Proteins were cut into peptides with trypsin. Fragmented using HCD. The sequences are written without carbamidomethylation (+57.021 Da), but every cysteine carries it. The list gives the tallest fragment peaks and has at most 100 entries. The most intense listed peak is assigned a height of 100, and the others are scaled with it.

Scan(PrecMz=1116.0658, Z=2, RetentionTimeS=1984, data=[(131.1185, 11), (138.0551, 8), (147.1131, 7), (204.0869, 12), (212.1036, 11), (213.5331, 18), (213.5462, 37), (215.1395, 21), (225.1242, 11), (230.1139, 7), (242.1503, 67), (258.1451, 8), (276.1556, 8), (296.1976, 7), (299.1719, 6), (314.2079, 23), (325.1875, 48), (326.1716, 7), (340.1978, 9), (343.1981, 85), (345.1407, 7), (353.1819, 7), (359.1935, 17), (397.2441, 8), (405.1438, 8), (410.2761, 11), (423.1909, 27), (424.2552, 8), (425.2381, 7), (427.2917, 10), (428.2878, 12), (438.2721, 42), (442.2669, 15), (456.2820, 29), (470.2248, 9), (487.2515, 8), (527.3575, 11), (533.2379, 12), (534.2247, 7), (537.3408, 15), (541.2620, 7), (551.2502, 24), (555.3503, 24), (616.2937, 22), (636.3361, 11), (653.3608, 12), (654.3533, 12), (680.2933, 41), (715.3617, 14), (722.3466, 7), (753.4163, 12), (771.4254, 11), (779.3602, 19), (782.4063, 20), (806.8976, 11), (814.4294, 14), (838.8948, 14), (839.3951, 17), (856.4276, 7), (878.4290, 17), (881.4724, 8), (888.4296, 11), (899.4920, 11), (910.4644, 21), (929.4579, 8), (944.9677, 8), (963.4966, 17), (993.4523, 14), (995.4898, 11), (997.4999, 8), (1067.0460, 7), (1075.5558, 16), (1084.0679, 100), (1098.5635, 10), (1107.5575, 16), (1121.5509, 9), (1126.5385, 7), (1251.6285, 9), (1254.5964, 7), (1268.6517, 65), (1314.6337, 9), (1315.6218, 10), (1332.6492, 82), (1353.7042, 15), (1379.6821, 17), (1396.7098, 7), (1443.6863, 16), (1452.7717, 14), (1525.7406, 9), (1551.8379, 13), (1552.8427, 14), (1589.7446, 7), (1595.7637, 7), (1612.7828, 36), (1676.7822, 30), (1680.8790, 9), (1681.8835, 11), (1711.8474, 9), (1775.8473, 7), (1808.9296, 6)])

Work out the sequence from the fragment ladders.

The 2+ precursor ion, m/z 1116.0658, has neutral mass 2230.117 Da.

The y ladder begins at 19.018 (water plus a proton) and is read from the C-terminus:
y1 147.1131: +128.0953 = K
y2 276.1556: +129.0425 = E
y3 423.1909: +147.0353 = M(+15.99)
y4 551.2502: +128.0593 = Q
y5 680.2933: +129.0431 = E
y6 779.3602: +99.0669 = V
y7 878.4290: +99.0688 = V
y8 993.4523: +115.0233 = D
y9 1121.5509: +128.0986 = K
y11 1332.6492: +211.0983 = possibly N + P (order not shown)
y13 1589.7446: +257.0954 = possibly C(+57.02) + P, or E + Q (order not shown)
y14 1676.7822: +87.0376 = S
y15 1775.8473: +99.0651 = V
Interval from the last y ion to the full peptide (MH+): 455.28 = an unassigned stretch

In the b series, reading runs from the N-terminus and begins at a proton (1.007):
b2 242.1503: +241.1430 = possibly L/I + Q (order not shown)
b3 343.1981: +101.0478 = T
b4 456.2820: +113.0839 = L/I
b5 555.3503: +99.0683 = V
b7 771.4254: +216.0751 = possibly D + T, or E + S (order not shown)
b8 899.4920: +128.0666 = Q
b? 1353.7042: +454.2122 = an unassigned stretch
b? 1452.7717: +99.0675 = V
b? 1551.8379: +99.0662 = V
b? 1680.8790: +129.0411 = E
b? 1808.9296: +128.0506 = Q
Final b -> MH+ less water: 404.18 = an unassigned stretch

Joining the ladders at b 771.4254 and y 1589.7446: 129.04 = E

Reading, N- to C-terminus: [241.1430]TLVSEQ[211.0983]KDVVEQM(ox)EK (unresolved stretches are given as masses). Read L as L or I.

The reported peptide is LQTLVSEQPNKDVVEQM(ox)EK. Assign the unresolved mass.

241.1430 = LQ (calculated 241.143)
211.0983 = PN (calculated 211.096)
Whole peptide: calculated 2230.115 Da, measured 2230.117.

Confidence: very high
Assignments:
147.1131 y1
276.1556 y2
423.1909 y3
551.2502 y4
680.2933 y5
779.3602 y6
878.4290 y7
993.4523 y8
1121.5509 y9
1332.6492 y11
1589.7446 y13
1676.7822 y14
838.8948 y14^2
1775.8473 y15
888.4296 y15^2
944.9677 y16^2
995.4898 y17^2
242.1503 b2
343.1981 b3
456.2820 b4
555.3503 b5
771.4254 b7
899.4920 b8
1353.7042 b12
1452.7717 b13
1551.8379 b14
1680.8790 b15
1808.9296 b16
258.1451 y2-H2O
359.1935 y3-CH4SO
487.2515 y4-CH4SO
533.2379 y4-H2O
534.2247 y4-NH3
616.2937 y5-CH4SO
715.3617 y6-CH4SO
814.4294 y7-CH4SO
929.4579 y8-CH4SO
1268.6517 y11-CH4SO
1314.6337 y11-H2O
1315.6218 y11-NH3
1396.7098 y12-CH4SO
1443.6863 y12-NH3
722.3466 y12-NH3^2
1525.7406 y13-CH4SO
1612.7828 y14-CH4SO
806.8976 y14-CH4SO^2
1711.8474 y15-CH4SO
856.4276 y15-CH4SO^2
963.4966 y17-CH4SO^2
225.1242 b2-NH3
325.1875 b3-H2O
326.1716 b3-NH3
438.2721 b4-H2O
537.3408 b5-H2O
753.4163 b7-H2O
881.4724 b8-H2O
428.2878 a4
527.3575 a5
1084.0679 p-CH4SO^2
1107.5575 p-NH3^2
212.1036 internal-PN
215.1395 internal-TL
230.1139 internal-QT
296.1976 internal-TLV-H2O
314.2079 internal-TLV
340.1978 internal-PNK
345.1407 internal-SEQ
405.1438 internal-EQM(ox)
442.2669 internal-QTLV
653.3608 internal-PNKDVV
839.3951 y14^2 M+1
1552.8427 b14 M+1
1681.8835 b15 M+1